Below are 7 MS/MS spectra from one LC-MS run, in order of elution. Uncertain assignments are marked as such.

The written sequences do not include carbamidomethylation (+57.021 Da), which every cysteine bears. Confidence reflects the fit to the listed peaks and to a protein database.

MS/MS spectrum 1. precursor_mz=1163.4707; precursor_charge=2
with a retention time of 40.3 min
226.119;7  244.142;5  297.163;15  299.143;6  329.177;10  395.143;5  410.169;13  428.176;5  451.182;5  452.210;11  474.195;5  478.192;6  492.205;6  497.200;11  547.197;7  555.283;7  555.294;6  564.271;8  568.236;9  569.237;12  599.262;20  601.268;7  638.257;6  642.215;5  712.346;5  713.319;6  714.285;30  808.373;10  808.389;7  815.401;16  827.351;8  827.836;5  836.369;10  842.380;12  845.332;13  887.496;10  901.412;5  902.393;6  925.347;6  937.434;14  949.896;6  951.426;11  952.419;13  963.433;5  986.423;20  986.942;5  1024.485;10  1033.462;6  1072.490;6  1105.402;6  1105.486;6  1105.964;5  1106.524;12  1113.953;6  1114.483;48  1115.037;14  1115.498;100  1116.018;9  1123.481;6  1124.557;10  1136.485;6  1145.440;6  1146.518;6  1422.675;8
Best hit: YYTSASGDEMVS[Phospho]LKDYCTR
Posterior probability: 99%
Competing matches: -
PTMs: phosphorylation on S12
Theoretical neutral mass: 2324.9331 Da
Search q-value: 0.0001
Residues whose order the peaks leave open: Y1-T3, S4-S6, G7-D8, E9-M10, V11-L13, Y16-R19
Peaks accounted for:
226.119;7(?)  244.142;5(?)  297.163;15(?)  299.143;6(a2)  329.177;10(?)  395.143;5(?)  410.169;13(b3-H2O)  428.176;5(b3)  451.182;5(?)  452.210;11(?)  474.195;5(?)  478.192;6(?)  492.205;6(?)  497.200;11(b4-H2O)  547.197;7(?)  555.283;7(?)  555.294;6(?)  564.271;8(?)  568.236;9(b5-H2O)  569.237;12(?)  599.262;20(y4)  601.268;7(?)  638.257;6(?)  642.215;5(?)  712.346;5(?)  713.319;6(?)  714.285;30(y5)  808.373;10(?)  808.389;7(?)  815.401;16(?)  827.351;8(y13^2+)  827.836;5(?)  836.369;10(?)  842.380;12(y6)  845.332;13(b8)  887.496;10(?)  901.412;5(?)  902.393;6(?)  925.347;6(?)  937.434;14(?)  949.896;6(y16^2+)  951.426;11(y17-H3PO4^2+)  952.419;13(?)  963.433;5(?)  986.423;20(?)  986.942;5(?)  1024.485;10(y8-H3PO4)  1033.462;6(?)  1072.490;6(?)  1105.402;6(b10)  1105.486;6(?)  1105.964;5(?)  1106.524;12(?)  1113.953;6(?)  1114.483;48(prec-H3PO4^2+)  1115.037;14(?)  1115.498;100(?)  1116.018;9(?)  1123.481;6(?)  1124.557;10(?)  1136.485;6(?)  1145.440;6(?)  1146.518;6(?)  1422.675;8(?)

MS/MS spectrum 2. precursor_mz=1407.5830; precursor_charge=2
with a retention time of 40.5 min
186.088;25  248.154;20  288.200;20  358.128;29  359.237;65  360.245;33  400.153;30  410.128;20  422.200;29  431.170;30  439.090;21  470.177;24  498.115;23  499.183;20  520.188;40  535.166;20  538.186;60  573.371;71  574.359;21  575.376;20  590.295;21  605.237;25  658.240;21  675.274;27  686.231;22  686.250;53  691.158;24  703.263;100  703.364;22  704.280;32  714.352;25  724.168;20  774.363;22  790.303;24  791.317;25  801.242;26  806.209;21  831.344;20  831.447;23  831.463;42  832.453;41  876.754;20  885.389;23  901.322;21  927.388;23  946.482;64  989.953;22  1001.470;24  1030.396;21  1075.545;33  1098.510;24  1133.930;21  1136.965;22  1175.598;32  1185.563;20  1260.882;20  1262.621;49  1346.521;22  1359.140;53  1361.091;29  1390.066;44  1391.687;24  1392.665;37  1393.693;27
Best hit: S[Phospho]SSNESFSSNQSTESTQDEETLALR
Posterior probability: 55%
Competing matches: SSS[Phospho]NESFSSNQSTESTQDEETLALR 10%; SSSNES[Phospho]FSSNQSTESTQDEETLALR 10%; SS[Phospho]SNESFSSNQSTESTQDEETLALR 5%
The fragments leave the site open.
Peaks accounted for (first sequence):
186.088;25(?)  248.154;20(?)  288.200;20(y2)  358.128;29(?)  359.237;65(y3)  360.245;33(?)  400.153;30(?)  410.128;20(?)  422.200;29(?)  431.170;30(?)  439.090;21(b4-NH3)  470.177;24(?)  498.115;23(?)  499.183;20(?)  520.188;40(?)  535.166;20(?)  538.186;60(?)  573.371;71(y5)  574.359;21(?)  575.376;20(?)  590.295;21(?)  605.237;25(?)  658.240;21(?)  675.274;27(?)  686.231;22(?)  686.250;53(?)  691.158;24(?)  703.263;100(?)  703.364;22(?)  704.280;32(?)  714.352;25(?)  724.168;20(?)  774.363;22(?)  790.303;24(?)  791.317;25(?)  801.242;26(b7-H2O)  806.209;21(?)  831.344;20(?)  831.447;23(?)  831.463;42(y7)  832.453;41(?)  876.754;20(?)  885.389;23(?)  901.322;21(?)  927.388;23(?)  946.482;64(y8)  989.953;22(y18-NH3^2+)  1001.470;24(?)  1030.396;21(?)  1075.545;33(?)  1098.510;24(?)  1133.930;21(?)  1136.965;22(?)  1175.598;32(y10)  1185.563;20(?)  1260.882;20(?)  1262.621;49(y11)  1346.521;22(?)  1359.140;53(?)  1361.091;29(?)  1390.066;44(?)  1391.687;24(y12)  1392.665;37(?)  1393.693;27(?)

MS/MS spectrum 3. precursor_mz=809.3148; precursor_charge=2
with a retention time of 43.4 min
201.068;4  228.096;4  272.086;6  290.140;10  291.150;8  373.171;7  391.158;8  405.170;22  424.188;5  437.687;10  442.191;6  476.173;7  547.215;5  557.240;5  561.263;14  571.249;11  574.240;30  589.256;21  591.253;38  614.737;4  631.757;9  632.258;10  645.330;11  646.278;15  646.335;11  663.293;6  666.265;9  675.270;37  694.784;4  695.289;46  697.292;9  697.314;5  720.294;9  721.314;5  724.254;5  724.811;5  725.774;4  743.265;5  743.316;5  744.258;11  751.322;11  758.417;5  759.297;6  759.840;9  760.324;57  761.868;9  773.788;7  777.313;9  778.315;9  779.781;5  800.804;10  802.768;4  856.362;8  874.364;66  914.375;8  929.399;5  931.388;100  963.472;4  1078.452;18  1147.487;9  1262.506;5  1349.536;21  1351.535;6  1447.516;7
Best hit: AVSDS[Phospho]FGPGEWDDR
Posterior probability: 99%
Competing matches: -
PTMs: phosphorylation on S5
Theoretical neutral mass: 1616.6144 Da
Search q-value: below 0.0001
Residues whose order the peaks leave open: S3-D4, D13-R14
Peaks accounted for:
201.068;4(?)  228.096;4(?)  272.086;6(?)  290.140;10(y2)  291.150;8(?)  373.171;7(b4)  391.158;8(?)  405.170;22(y3)  424.188;5(?)  437.687;10(y7^2+)  442.191;6(b5-H3PO4)  476.173;7(?)  547.215;5(?)  557.240;5(?)  561.263;14(?)  571.249;11(?)  574.240;30(y10-H3PO4^2+)  589.256;21(b6-H3PO4)  591.253;38(y4)  614.737;4(?)  631.757;9(y11-H3PO4^2+)  632.258;10(y11-H3PO4^2+ 13C)  645.330;11(?)  646.278;15(b7-H3PO4)  646.335;11(?)  663.293;6(?)  666.265;9(?)  675.270;37(y12-H3PO4^2+)  694.784;4(?)  695.289;46(?)  697.292;9(?)  697.314;5(?)  720.294;9(y5)  721.314;5(?)  724.254;5(y12^2+)  724.811;5(y13-H3PO4^2+)  725.774;4(?)  743.265;5(?)  743.316;5(?)  744.258;11(b7)  751.322;11(?)  758.417;5(?)  759.297;6(y6-H2O)  759.840;9(?)  760.324;57(prec-H3PO4^2+)  761.868;9(?)  773.788;7(y13^2+)  777.313;9(y6)  778.315;9(?)  779.781;5(?)  800.804;10(prec-NH3^2+)  802.768;4(?)  856.362;8(y7-H2O)  874.364;66(y7)  914.375;8(y8-NH3)  929.399;5(b10-H3PO4)  931.388;100(y8)  963.472;4(?)  1078.452;18(y9)  1147.487;9(y10-H3PO4)  1262.506;5(y11-H3PO4)  1349.536;21(y12-H3PO4)  1351.535;6(?)  1447.516;7(y12)

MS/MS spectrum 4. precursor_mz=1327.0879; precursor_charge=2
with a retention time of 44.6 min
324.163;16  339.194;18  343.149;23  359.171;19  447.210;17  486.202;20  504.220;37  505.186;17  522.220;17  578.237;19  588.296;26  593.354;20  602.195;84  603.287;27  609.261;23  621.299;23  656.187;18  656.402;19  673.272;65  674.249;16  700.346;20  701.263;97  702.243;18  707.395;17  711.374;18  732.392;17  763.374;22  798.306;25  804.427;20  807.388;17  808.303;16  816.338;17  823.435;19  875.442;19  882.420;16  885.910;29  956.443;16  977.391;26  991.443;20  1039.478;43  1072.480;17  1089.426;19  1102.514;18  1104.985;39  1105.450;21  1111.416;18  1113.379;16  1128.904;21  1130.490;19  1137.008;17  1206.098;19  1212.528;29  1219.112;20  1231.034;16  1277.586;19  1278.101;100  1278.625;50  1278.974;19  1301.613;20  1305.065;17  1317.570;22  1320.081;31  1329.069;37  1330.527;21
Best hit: RS[Phospho]YDVPPPPMEPDHPFYSNISK
Posterior probability: 60%
Competing matches: -
Peaks accounted for:
324.163;16(?)  339.194;18(?)  343.149;23(?)  359.171;19(?)  447.210;17(?)  486.202;20(?)  504.220;37(b4-H3PO4)  505.186;17(?)  522.220;17(?)  578.237;19(?)  588.296;26(?)  593.354;20(?)  602.195;84(b4)  603.287;27(b5-H3PO4)  609.261;23(?)  621.299;23(?)  656.187;18(?)  656.402;19(?)  673.272;65(a5)  674.249;16(?)  700.346;20(b6-H3PO4)  701.263;97(b5)  702.243;18(?)  707.395;17(?)  711.374;18(y6)  732.392;17(?)  763.374;22(?)  798.306;25(b6)  804.427;20(?)  807.388;17(?)  808.303;16(?)  816.338;17(?)  823.435;19(?)  875.442;19(?)  882.420;16(?)  885.910;29(?)  956.443;16(?)  977.391;26(?)  991.443;20(?)  1039.478;43(?)  1072.480;17(?)  1089.426;19(?)  1102.514;18(?)  1104.985;39(b19-H3PO4^2+)  1105.450;21(?)  1111.416;18(?)  1113.379;16(?)  1128.904;21(?)  1130.490;19(?)  1137.008;17(?)  1206.098;19(?)  1212.528;29(?)  1219.112;20(?)  1231.034;16(?)  1277.586;19(?)  1278.101;100(prec-H3PO4^2+)  1278.625;50(?)  1278.974;19(?)  1301.613;20(?)  1305.065;17(?)  1317.570;22(?)  1320.081;31(?)  1329.069;37(?)  1330.527;21(?)

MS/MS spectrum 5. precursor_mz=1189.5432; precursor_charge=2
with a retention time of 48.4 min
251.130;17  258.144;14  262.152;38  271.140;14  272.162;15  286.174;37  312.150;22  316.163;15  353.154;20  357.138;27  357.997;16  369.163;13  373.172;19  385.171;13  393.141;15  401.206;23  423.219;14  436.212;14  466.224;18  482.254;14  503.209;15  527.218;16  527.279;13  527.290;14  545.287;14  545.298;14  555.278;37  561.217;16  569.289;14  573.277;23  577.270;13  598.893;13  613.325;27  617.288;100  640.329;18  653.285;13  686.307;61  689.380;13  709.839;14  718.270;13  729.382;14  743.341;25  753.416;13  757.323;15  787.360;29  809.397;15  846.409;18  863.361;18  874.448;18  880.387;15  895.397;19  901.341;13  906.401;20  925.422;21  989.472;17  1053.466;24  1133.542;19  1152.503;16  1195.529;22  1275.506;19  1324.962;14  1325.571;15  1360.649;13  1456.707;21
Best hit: SVVASELSALQAAEHTS[Phospho]PEESR
Posterior probability: 90%
Competing matches: -
PTMs: phosphorylation on S17
Theoretical neutral mass: 2377.0799 Da
Residues whose order the peaks leave open: S1-V3, A4-E6, L7-S17, P18-E20, S21-R22
Peaks accounted for:
251.130;17(?)  258.144;14(internal VAS)  262.152;38(y2)  271.140;14(internal QAA)  272.162;15(internal LSA)  286.174;37(b3)  312.150;22(?)  316.163;15(?)  353.154;20(?)  357.138;27(?)  357.997;16(?)  369.163;13(?)  373.172;19(?)  385.171;13(?)  393.141;15(?)  401.206;23(internal ASEL)  423.219;14(?)  436.212;14(?)  466.224;18(?)  482.254;14(?)  503.209;15(y4-NH3)  527.218;16(?)  527.279;13(?)  527.290;14(?)  545.287;14(?)  545.298;14(?)  555.278;37(b6-H2O)  561.217;16(?)  569.289;14(?)  573.277;23(b6)  577.270;13(?)  598.893;13(?)  613.325;27(?)  617.288;100(y5)  640.329;18(?)  653.285;13(?)  686.307;61(y6-H3PO4)  689.380;13(?)  709.839;14(?)  718.270;13(?)  729.382;14(?)  743.341;25(?)  753.416;13(?)  757.323;15(?)  787.360;29(y7-H3PO4)  809.397;15(?)  846.409;18(?)  863.361;18(?)  874.448;18(?)  880.387;15(?)  895.397;19(?)  901.341;13(?)  906.401;20(?)  925.422;21(?)  989.472;17(?)  1053.466;24(y9-H3PO4)  1133.542;19(?)  1152.503;16(?)  1195.529;22(y11-H3PO4)  1275.506;19(y11-H2O)  1324.962;14(?)  1325.571;15(?)  1360.649;13(?)  1456.707;21(?)

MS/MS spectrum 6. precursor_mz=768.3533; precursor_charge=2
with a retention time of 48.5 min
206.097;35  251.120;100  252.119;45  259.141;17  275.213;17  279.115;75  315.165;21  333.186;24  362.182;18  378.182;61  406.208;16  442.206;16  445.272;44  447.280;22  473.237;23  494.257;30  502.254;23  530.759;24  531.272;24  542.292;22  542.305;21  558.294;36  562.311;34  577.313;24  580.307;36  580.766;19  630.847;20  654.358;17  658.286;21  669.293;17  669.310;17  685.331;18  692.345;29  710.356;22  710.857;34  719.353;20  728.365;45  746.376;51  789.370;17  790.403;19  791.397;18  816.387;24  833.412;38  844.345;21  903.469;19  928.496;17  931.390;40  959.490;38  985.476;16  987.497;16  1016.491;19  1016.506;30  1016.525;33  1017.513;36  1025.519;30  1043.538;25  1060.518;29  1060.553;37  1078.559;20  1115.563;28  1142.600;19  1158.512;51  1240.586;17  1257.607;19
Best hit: MFVGGLSWDTS[Phospho]KK
Posterior probability: 95%
Competing matches: -
PTMs: phosphorylation on S11
Theoretical neutral mass: 1534.6891 Da
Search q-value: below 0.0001
Residues whose order the peaks leave open: M1-F2, G4-L6, D9-T10
Peaks accounted for:
206.097;35(?)  251.120;100(a2)  252.119;45(?)  259.141;17(?)  275.213;17(y2)  279.115;75(b2)  315.165;21(internal GGLS)  333.186;24(?)  362.182;18(?)  378.182;61(b3)  406.208;16(?)  442.206;16(y3)  445.272;44(y4-H3PO4)  447.280;22(?)  473.237;23(?)  494.257;30(?)  502.254;23(?)  530.759;24(?)  531.272;24(?)  542.292;22(?)  542.305;21(?)  558.294;36(?)  562.311;34(?)  577.313;24(?)  580.307;36(y11-H3PO4^2+)  580.766;19(?)  630.847;20(?)  654.358;17(?)  658.286;21(y5)  669.293;17(?)  669.310;17(?)  685.331;18(?)  692.345;29(b7)  710.356;22(?)  710.857;34(?)  719.353;20(prec-H3PO4^2+)  728.365;45(?)  746.376;51(y6-H3PO4)  789.370;17(?)  790.403;19(?)  791.397;18(?)  816.387;24(?)  833.412;38(y7-H3PO4)  844.345;21(y6)  903.469;19(?)  928.496;17(?)  931.390;40(y7)  959.490;38(?)  985.476;16(?)  987.497;16(?)  1016.491;19(?)  1016.506;30(?)  1016.525;33(?)  1017.513;36(?)  1025.519;30(?)  1043.538;25(?)  1060.518;29(?)  1060.553;37(y10-H3PO4)  1078.559;20(?)  1115.563;28(?)  1142.600;19(?)  1158.512;51(y10)  1240.586;17(?)  1257.607;19(y11)

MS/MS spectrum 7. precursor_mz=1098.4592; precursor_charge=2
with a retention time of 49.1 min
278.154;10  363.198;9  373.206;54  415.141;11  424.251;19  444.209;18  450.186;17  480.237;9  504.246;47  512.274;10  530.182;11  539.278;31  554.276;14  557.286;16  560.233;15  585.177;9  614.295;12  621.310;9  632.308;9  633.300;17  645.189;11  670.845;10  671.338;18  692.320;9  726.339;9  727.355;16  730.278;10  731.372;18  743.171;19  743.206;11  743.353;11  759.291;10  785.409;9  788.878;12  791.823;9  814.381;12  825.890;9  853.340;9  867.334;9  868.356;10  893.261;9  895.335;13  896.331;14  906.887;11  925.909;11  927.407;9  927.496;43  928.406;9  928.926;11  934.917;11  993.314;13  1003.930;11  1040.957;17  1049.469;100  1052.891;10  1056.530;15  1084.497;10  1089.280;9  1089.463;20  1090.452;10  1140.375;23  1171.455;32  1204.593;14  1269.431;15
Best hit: TEDS[Phospho]DDIHFEPVVQMPEK
Posterior probability: 55%
Competing matches: T[Phospho]EDSDDIHFEPVVQMPEK 40%
The fragments leave the site open.
Peaks accounted for (first sequence):
278.154;10(?)  363.198;9(?)  373.206;54(y3)  415.141;11(b4-H3PO4)  424.251;19(internal PVVQ)  444.209;18(?)  450.186;17(?)  480.237;9(?)  504.246;47(y4)  512.274;10(?)  530.182;11(b5-H3PO4)  539.278;31(?)  554.276;14(?)  557.286;16(?)  560.233;15(?)  585.177;9(?)  614.295;12(y5-H2O)  621.310;9(?)  632.308;9(y5)  633.300;17(?)  645.189;11(b6-H3PO4)  670.845;10(y11^2+)  671.338;18(?)  692.320;9(?)  726.339;9(?)  727.355;16(?)  730.278;10(?)  731.372;18(y6)  743.171;19(b6)  743.206;11(?)  743.353;11(?)  759.291;10(?)  785.409;9(?)  788.878;12(?)  791.823;9(?)  814.381;12(?)  825.890;9(?)  853.340;9(?)  867.334;9(?)  868.356;10(?)  893.261;9(?)  895.335;13(b8-H3PO4)  896.331;14(b8-H3PO4 13C)  906.887;11(?)  925.909;11(y15^2+)  927.407;9(?)  927.496;43(y8)  928.406;9(?)  928.926;11(?)  934.917;11(?)  993.314;13(b8)  1003.930;11(?)  1040.957;17(?)  1049.469;100(prec-H3PO4^2+)  1052.891;10(?)  1056.530;15(y9)  1084.497;10(?)  1089.280;9(?)  1089.463;20(prec-H2O^2+)  1090.452;10(?)  1140.375;23(b9)  1171.455;32(b10-H3PO4)  1204.593;14(?)  1269.431;15(b10)

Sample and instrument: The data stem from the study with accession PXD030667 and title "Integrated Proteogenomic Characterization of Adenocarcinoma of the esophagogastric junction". The sample was prepared from Homo sapiens. The peptides result from digestion with trypsin. Mass spectrometer used: autoflex.